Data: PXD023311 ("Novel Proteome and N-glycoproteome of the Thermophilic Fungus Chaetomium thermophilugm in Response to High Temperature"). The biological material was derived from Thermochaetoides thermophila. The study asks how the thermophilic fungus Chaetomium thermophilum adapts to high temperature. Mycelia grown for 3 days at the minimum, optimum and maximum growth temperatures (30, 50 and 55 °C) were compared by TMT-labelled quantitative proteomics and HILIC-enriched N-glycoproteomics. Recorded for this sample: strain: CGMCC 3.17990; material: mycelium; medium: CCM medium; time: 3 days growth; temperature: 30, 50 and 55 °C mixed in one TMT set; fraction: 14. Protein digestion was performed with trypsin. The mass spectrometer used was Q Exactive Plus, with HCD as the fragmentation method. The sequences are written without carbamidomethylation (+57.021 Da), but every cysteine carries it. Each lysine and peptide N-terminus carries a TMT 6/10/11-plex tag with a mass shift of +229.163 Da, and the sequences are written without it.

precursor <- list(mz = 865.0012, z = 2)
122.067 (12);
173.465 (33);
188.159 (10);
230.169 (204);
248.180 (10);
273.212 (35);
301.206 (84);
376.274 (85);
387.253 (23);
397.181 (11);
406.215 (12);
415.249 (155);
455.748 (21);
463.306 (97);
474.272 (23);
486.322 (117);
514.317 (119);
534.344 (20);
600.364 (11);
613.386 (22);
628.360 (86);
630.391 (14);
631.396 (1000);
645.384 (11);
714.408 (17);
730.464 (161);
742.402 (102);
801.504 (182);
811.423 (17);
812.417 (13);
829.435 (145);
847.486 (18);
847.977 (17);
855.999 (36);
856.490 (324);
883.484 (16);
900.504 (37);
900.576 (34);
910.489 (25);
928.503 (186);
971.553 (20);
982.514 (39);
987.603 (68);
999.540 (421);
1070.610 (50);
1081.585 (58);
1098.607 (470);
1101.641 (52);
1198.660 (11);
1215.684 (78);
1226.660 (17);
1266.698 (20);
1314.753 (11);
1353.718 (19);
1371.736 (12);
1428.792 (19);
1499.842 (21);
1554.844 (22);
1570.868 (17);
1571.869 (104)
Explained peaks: {"230.169": "whole tag", "273.212": "a1", "301.206": "b1", "376.274": "y1", "387.253": "a2", "415.249": "b2", "463.306": "y2", "486.322": "a3", "514.317": "b3", "534.344": "y3", "600.364": "a4", "613.386": "y4-18", "628.360": "b4", "631.396": "y4", "714.408": "a5", "730.464": "y5", "742.402": "b5", "801.504": "y6", "811.423": "b6-18", "829.435": "b6", "855.999": "precursor-18^2+", "856.490": "precursor-17^2+", "900.504": "a7", "900.576": "y7", "910.489": "b7-18", "928.503": "b7", "982.514": "b8-17", "987.603": "y8", "999.540": "b8", "1070.610": "a9", "1081.585": "b9-17", "1098.607": "b9", "1101.641": "y9", "1198.660": "y10-17", "1215.684": "y10", "1266.698": "b11", "1314.753": "y11", "1353.718": "b12", "1428.792": "y12"}
Call: ANVNNSVAVPASK [0.99]
Mods: only the fixed ones
Share of listed intensity explained: 91%
Bond coverage: 12 of 12
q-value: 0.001
Peptide ends: one end was not made by the enzyme
Order taken from the database: none